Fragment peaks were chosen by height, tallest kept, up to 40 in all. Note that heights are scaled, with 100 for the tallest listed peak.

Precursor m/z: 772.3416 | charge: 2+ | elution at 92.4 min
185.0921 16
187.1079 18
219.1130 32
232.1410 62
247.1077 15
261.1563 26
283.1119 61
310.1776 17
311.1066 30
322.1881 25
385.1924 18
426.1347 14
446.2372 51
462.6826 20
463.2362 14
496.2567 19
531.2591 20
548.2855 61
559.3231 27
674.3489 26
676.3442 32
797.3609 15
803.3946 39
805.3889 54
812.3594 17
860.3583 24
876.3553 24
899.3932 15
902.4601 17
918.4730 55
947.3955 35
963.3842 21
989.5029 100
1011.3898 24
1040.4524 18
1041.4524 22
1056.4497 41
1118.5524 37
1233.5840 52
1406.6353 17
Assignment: M(ox)YDEALEQPEFR
Confidence: confident
Modifications: oxidation on M1 | Calculated mass: 1542.6661 Da | Cleavages seen: 8 of 11 | Protein match: Alpha-amylase family protein (CT0977, Q8KDR8) | Residues: 288-299 | Measured neutral mass: 1542.669 Da | Order not shown by the fragments: M1-Y2, P9-E10, F11-R12
What each peak is:
185.0921 16 ?
187.1079 18 ?
219.1130 32 ?
232.1410 62 ?
247.1077 15 b2-CH4SO
261.1563 26 ?
283.1119 61 a2
310.1776 17 ?
311.1066 30 b2
322.1881 25 y2
385.1924 18 ?
426.1347 14 b3
446.2372 51 ?
462.6826 20 ?
463.2362 14 ?
496.2567 19 ?
531.2591 20 y4-NH3
548.2855 61 y4
559.3231 27 ?
674.3489 26 ?
676.3442 32 y5
797.3609 15 ?
803.3946 39 ?
805.3889 54 y6
812.3594 17 ?
860.3583 24 ?
876.3553 24 ?
899.3932 15 ?
902.4601 17 ?
918.4730 55 y7
947.3955 35 ?
963.3842 21 ?
989.5029 100 y8
1011.3898 24 ?
1040.4524 18 ?
1041.4524 22 ?
1056.4497 41 ?
1118.5524 37 y9
1233.5840 52 y10
1406.6353 17 ?
Further peaks fit a co-eluting peptide: AGYGSGM(ox)GGGTGAGAGVSVEDIGQGGK/3 at m/z 771.69, with y3 261.1563, y5 446.2372, y6 559.3231, y7 674.3489, y8 803.3946, y9 902.4601

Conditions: The sample comes from Chlorobaculum tepidum TLS. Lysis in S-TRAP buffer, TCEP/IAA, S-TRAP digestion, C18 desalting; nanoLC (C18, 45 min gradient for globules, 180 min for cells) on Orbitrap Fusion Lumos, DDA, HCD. Sample conditions: material: whole cell lysate; time: 40 hours post incubation. The proteins had been digested by trypsin. Precursor fragmentation: HCD.